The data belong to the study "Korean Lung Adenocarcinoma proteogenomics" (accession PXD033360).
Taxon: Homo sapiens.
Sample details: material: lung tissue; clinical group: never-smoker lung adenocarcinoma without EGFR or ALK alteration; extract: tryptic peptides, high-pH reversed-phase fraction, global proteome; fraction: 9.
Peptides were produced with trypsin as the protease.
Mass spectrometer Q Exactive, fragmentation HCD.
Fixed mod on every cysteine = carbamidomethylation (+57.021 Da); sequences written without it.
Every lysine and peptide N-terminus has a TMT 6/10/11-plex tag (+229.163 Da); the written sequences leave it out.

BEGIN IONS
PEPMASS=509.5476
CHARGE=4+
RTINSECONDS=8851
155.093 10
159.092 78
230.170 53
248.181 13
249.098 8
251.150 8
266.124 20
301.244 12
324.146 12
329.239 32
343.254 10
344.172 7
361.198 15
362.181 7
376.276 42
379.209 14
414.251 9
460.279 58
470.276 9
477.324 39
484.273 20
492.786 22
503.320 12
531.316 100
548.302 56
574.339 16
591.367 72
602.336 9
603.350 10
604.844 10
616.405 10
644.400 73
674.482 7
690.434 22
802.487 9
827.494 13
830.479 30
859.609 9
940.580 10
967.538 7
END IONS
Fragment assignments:
y1: 376.28
y2: 477.32
y3: 591.37
y4: 690.43
y5: 827.49
y5(2+): 414.25
y6: 940.58
y8(2+): 603.35
b1: 329.24
b2: 460.28
b3: 531.32
b4: 644.40
b5: 830.48
b6: 967.54
b6(2+): 484.27
b7(2+): 548.30
b8(2+): 604.84
y3-NH3: 574.34
a1: 301.24
a3: 503.32
a4: 616.41
a5: 802.49
int(LH): 251.15
int(HQ): 266.12
int(WH): 324.15
int(HQL): 379.21
imm W: 159.09
whole tag: 230.17
Top candidate: VMALWHQLHVNTK
Match probability: 0.99
Also possible: none in contention
Molecular formula: C88[13C]8H153N23[15N]2O21S | Explained intensity: 87% | Bonds covered: 12 of 12 | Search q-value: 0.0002 | Protein match: Microtubule-actin cross-linking factor 1, isoforms 1/2/3/4/5 (MACF1, Q9UPN3) | Taxon: Homo sapiens | Measured neutral mass: 2034.161 Da | Order not fixed by the main ion series: none